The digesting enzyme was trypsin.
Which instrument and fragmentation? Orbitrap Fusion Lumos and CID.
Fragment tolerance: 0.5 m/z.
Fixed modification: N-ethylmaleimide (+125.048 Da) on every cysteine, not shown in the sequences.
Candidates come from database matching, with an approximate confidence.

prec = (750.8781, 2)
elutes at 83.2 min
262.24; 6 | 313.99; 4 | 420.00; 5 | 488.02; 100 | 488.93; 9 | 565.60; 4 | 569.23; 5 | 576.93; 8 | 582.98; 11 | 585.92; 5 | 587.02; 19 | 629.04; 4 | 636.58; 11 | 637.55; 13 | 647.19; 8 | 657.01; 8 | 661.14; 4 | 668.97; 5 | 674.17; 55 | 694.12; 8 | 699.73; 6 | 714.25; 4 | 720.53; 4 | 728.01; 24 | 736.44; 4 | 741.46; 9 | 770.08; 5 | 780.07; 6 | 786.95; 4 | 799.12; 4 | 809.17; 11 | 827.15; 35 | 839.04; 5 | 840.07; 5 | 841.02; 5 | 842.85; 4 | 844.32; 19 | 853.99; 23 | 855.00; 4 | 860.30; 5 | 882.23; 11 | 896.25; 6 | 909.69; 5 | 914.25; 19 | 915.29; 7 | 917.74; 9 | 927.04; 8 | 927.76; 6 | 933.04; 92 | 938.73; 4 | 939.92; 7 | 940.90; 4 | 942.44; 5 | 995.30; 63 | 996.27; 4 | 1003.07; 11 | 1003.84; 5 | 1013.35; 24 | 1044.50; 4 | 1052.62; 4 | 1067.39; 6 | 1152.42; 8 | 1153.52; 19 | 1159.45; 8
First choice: DLLDEAGISVPESR (99%)
Chemical formula: C63H105N17O25
Precursor error: -3.4 ppm
Cleavages seen: 7 of 13
Measured neutral mass: 1499.742 Da
Peaks accounted for:
488.02 → y(4)+
995.30 → b(10)-H2O+
674.17 → y(6)+
827.15 → b(8)+
1013.35 → b(10)+
844.32 → y(8)+
914.25 → b(9)+
587.02 → y(5)+
809.17 → b(8)-H2O+
636.58 → y(12)++
741.46 → prec-H2O++
488.93 → y(4)+ M+1
657.01 → b(6)+
1159.45 → y(11)+
896.25 → b(9)-H2O+
714.25 → b(7)+
996.27 → b(10)-H2O+ M+1
313.99 → a(3)+
629.04 → a(6)+